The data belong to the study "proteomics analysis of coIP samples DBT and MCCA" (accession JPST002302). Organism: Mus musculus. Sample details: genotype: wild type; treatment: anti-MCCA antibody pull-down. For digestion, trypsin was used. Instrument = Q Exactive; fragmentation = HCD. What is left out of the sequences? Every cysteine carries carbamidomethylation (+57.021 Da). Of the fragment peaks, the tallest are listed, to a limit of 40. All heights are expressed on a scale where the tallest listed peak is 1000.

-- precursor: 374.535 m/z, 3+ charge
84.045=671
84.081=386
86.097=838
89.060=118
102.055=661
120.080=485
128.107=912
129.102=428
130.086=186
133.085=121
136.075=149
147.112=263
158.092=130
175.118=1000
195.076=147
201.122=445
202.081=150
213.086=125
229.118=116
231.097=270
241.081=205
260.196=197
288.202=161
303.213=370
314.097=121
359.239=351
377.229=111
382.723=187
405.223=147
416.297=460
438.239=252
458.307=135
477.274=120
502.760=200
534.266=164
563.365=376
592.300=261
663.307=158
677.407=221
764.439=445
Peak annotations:
175.118 y1 +R
303.213 y2 +K
416.297 y3 +L
563.365 y4 +F
677.407 y5 +N
764.439 y6 +S
382.723 y6++
229.118 b2 +VE
158.092 y1-NH3
438.239 y7-H2O++
502.760 y8-H2O++
201.122 a2
202.081 SN internal
84.045 immonium E-H2O
84.081 immonium K-NH3
86.097 immonium L/I
102.055 immonium E
120.080 immonium F
Top hit: VEESNFLKR 99%
PTMs: none
Molecular formula: C49H80N14O16
Matched intensity: 60%
Bond coverage: 7 of 8
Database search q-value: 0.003
Measured neutral mass: 1120.583 Da
Termini: one end was not made by the enzyme